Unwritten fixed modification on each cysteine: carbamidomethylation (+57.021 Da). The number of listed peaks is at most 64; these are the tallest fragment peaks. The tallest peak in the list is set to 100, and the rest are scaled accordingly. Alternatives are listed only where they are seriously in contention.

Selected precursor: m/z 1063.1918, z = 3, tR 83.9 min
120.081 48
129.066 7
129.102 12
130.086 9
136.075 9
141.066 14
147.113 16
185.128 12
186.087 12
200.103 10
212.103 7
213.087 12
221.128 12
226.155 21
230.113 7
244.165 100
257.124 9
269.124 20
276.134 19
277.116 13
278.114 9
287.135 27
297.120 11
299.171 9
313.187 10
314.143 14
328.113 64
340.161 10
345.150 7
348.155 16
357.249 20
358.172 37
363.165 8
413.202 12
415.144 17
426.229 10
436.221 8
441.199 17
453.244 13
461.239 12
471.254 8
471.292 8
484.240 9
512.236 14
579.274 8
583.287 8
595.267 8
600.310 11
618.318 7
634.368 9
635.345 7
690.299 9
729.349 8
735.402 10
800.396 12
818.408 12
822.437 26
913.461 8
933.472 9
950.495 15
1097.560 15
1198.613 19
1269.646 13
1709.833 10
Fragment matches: 147.11 = y1 +K, 244.17 = y2 +P, 357.25 = y3 +L, 471.29 = y4 +N, 735.40 = y6 +TY, 822.44 = y7 +S, 950.50 = y8 +Q, 1097.56 = y9 +F, 1198.61 = y10 +T, 1269.65 = y11 +A, 1709.83 = y15, 287.14 = b3 +GTQ, 358.17 = b4 +A, 471.25 = b5 +L, 618.32 = b6 +F, 818.41 = b8 +EA, 129.10 = y1-H2O, 130.09 = y1-NH3, 226.16 = y2-H2O, 933.47 = y8-NH3, 141.07 = b2-H2O, 269.12 = b3-H2O, 340.16 = b4-H2O, 453.24 = b5-H2O, 600.31 = b6-H2O, 729.35 = b7-H2O, 800.40 = b8-H2O, 185.13 = AL internal, 186.09 = GQ internal, 200.10 = QA internal, 212.10 = TQ-H2O internal, 213.09 = PD internal, 230.11 = TQ internal, 257.12 = QQ internal, 276.13 = QF internal, 277.12 = FE internal, 278.11 = YN internal, 299.17 = LGQ internal, 313.19 = QAL internal, 314.14 = GQQ internal, 328.11 = PDD internal, 348.16 = FEA internal, 363.17 = QFS internal, 415.14 = SPDD internal, 441.20 = PDDL internal, 461.24 = ALFE internal, 512.24 = PDDLA internal, 120.08 = imm(F), 136.08 = imm(Y)
Top candidate: GTQALFEALGQQFSPDDLATFQSTYNLPK (prob. 99%)
Molecular formula: C144H215N35O47
Calculated mass: 3186.5510 Da
Mass error: +0.8 ppm
Intensity explained: 86%
Bond coverage: 16 of 28
Source protein: Tripeptidyl peptidase I (PROFUN_10741, A0A2P6N7X9)
Species: Planoprotostelium fungivorum
Order not shown by the fragments: G1-Q3, E7-A8, L9-S14, P15-L18, T24-Y25

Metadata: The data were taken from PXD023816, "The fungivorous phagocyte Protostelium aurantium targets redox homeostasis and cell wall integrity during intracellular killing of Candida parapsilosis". Organisms in this study: Lodderomyces parapsilosis and Planoprotostelium fungivorum. Conditions of this sample: material: amoeba trophozoite cytoplasmic granules; medium: 2 mM phosphate buffer with Candida parapsilosis as food; extract: 2% acetic acid extract of membrane pellet, 10 kDa concentrated. Proteins were digested with trypsin. The measurements were made on Q Exactive HF.